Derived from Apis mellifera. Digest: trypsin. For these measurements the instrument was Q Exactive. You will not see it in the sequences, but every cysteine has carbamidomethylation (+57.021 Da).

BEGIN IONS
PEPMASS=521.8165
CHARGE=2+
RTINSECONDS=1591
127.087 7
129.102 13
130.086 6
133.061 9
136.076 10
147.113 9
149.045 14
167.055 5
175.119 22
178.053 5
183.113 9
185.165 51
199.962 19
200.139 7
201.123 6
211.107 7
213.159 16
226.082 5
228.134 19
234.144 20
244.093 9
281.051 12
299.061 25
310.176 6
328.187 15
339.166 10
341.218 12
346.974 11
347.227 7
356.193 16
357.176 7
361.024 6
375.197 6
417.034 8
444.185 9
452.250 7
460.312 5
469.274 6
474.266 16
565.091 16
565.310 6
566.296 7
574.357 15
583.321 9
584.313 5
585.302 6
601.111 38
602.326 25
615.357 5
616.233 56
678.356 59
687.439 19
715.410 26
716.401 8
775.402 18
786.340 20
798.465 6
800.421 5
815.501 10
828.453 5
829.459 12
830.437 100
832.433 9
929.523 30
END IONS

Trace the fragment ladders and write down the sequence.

Precursor at m/z 521.8165 and 2+, hence neutral mass 1041.618 Da.

The y series is read from the C-terminus and starts from water plus a proton (19.018):
y1 147.113: +128.095 = K
y2 234.144: +87.031 = S
y3 347.227: +113.083 = L/I
y4 460.312: +113.085 = L/I
y5 574.357: +114.045 = N
y6 687.439: +113.082 = L/I
y7 815.501: +128.062 = Q
Whole peptide (MH+) minus the last y ion: 227.12 = a gap (could be A + R, or L/I + N, or Q + V, in either order)

b ladder, starting at 1.007 for a proton, read from the N-terminus:
b2 228.134: +227.127 = a gap (could be A + R, or L/I + N, or Q + V, in either order)
b3 356.193: +128.059 = Q
b4 469.274: +113.081 = L/I
b5 583.321: +114.047 = N

So far the sequence reads (227.127 Da)QLNLLSK, with masses in place of the unread parts. I and L are not distinguished.

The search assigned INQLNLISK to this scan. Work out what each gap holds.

IN accounts for the 227.127 gap (calc. 227.127).
Its calculated mass is 1041.618 Da, and the precursor gives 1041.618.

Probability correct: 99%
Explained peaks: 129.102 y1-H2O | 130.086 y1-NH3 | 147.113 y1 | 200.139 a2 | 211.107 b2-NH3 | 228.134 b2 | 234.144 y2 | 339.166 b3-NH3 | 347.227 y3 | 356.193 b3 | 452.250 b4-NH3 | 460.312 y4 | 469.274 b4 | 565.310 b5-H2O | 566.296 b5-NH3 | 574.357 y5 | 583.321 b5 | 687.439 y6 | 798.465 y7-NH3 | 815.501 y7
Likely co-fragmented peptide: LVDLQVAER (2+), giving 175.119 y1 | 213.159 b2 | 328.187 b3 | 375.197 y3 | 474.266 y4 | 602.326 y5 | 715.410 y6 | 830.437 y7